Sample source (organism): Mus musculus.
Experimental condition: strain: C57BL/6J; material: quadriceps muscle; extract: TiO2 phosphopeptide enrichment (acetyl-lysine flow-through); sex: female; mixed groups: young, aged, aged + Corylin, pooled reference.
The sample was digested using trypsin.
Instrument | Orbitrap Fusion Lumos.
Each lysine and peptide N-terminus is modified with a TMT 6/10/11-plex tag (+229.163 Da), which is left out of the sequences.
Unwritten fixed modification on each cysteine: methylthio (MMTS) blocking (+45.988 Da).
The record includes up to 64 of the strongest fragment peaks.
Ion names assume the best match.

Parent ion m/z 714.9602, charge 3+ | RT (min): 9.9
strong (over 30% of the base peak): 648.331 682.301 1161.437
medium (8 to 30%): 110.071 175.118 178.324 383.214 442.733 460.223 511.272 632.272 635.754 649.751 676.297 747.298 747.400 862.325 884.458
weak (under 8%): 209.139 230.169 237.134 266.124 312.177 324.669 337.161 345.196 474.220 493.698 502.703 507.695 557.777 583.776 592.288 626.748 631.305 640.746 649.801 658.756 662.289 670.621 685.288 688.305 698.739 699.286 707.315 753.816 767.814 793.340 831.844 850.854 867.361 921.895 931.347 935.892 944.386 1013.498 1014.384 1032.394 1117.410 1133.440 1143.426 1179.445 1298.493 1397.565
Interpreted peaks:
  175.118 y1
  312.177 y2
  383.214 y3
  511.272 y4
  648.331 y5
  324.669 y5²⁺
  747.400 y6
  884.458 y7
  442.733 y7²⁺
  1013.498 y8
  557.777 y9²⁺
  345.196 b1
  460.223 b2
  632.272 b4
  747.298 b5
  862.325 b6
  698.739 b10²⁺
  631.305 y5-NH3
  592.288 y10-H3PO4²⁺
  649.801 y11-H3PO4²⁺
  707.315 y12-H3PO4²⁺
  793.340 y14-H3PO4²⁺
  850.854 y15-H3PO4²⁺
  931.347 b7-H3PO4
  1032.394 b8-H3PO4
  1161.437 b9-H3PO4
  1298.493 b10-H3PO4
  649.751 b10-H3PO4²⁺
  1397.565 b11-H3PO4
  699.286 b11-H3PO4²⁺
  767.814 b12-H3PO4²⁺
  831.844 b13-H3PO4²⁺
  867.361 b14-H3PO4²⁺
  935.892 b15-H3PO4²⁺
  682.301 p-H3PO4³⁺
  209.139 int(HV-CO)
  237.134 int(HV)
  266.124 int(HQ)
  337.161 int(HQA)
  474.220 int(HQAH)
  110.071 imm(H)
  230.169 tag ion
Putative peptide: DDGDDDS[Phospho]TEHVHQAHR
How sure: high, 98%
Other possibilities: none found
Theoretical neutral mass: 2141.8603 Da
Precursor mass error: -0.7 ppm
Bond coverage: 14 of 15
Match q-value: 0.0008
Protein: Histidine-rich calcium-binding protein (Hrc, Q9WVE4)
Precursor neutral mass: 2141.859 Da